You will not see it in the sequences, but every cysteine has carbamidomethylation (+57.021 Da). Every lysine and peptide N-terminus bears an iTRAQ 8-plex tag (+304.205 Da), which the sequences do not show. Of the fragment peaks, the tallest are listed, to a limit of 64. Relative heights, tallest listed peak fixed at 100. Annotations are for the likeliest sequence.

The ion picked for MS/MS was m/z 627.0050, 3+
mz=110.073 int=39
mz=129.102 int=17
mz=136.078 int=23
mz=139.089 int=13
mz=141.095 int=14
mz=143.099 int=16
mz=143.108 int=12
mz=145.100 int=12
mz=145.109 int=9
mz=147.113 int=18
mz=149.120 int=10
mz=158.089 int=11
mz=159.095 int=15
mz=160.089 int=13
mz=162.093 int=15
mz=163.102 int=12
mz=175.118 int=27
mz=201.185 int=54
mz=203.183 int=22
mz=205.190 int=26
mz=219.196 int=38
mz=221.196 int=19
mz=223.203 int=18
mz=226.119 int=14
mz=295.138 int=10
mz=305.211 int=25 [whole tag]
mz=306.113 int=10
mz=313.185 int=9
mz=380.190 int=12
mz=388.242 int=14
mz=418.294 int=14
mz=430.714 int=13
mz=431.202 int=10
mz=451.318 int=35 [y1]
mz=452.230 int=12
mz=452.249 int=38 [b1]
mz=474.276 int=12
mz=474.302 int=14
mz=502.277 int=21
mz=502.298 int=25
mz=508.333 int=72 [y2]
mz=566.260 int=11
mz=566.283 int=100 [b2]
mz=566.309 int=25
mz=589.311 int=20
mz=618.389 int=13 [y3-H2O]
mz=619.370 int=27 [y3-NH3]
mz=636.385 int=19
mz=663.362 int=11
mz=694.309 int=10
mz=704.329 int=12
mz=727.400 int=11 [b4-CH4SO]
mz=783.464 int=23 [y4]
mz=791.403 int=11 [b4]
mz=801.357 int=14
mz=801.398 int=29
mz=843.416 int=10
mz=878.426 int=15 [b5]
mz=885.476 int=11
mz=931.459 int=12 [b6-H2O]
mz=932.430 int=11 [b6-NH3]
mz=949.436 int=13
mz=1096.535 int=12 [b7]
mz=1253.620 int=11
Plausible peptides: {"M(ox)NPQSAFFQGK": "99%"}
Modified residues: oxidation on M1 | Theoretical neutral mass: 1877.9919 Da | Matched intensity: 32% | Measured neutral mass: 1877.993 Da

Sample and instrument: The sample comes from Felis catus. Conditions of this sample: time: 7 days post-infection. The digestion used trypsin. The spectra were recorded on TripleTOF 5600.